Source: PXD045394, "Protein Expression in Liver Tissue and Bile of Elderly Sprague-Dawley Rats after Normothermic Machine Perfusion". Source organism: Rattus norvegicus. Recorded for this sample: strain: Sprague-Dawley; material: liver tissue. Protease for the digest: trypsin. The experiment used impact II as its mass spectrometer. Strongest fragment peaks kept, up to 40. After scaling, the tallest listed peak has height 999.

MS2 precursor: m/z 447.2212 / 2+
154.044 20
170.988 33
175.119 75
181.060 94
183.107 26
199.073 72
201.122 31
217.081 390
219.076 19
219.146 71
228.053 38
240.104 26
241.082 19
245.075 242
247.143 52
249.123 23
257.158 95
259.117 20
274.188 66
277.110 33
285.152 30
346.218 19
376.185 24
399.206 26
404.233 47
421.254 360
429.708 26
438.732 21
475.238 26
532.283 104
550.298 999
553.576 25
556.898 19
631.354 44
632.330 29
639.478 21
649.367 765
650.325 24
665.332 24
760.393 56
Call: DEVEFVR
Reliability: 99%
Modifications: none | Theoretical neutral mass: 892.4290 Da | Intensity explained: 80% | Bonds covered: 5 of 6 | From protein: Uricase (Uox, P09118) | Position in protein: 12-18 | Organism: Rattus norvegicus | Precursor neutral mass: 892.428 Da | Peptide ends: one end was not made by the enzyme | Residues whose order the peaks leave open: D1-E2
Peak assignments: y1 (175.12), a2 (217.08), b2 (245.08), int. FV (247.14), y2-NH3 (257.16), y2 (274.19), int. VEF (376.19), y3-NH3 (404.23), y3 (421.25), y4-H2O (532.28), y4 (550.30), y5-H2O (631.35), y5 (649.37), y6-H2O (760.39)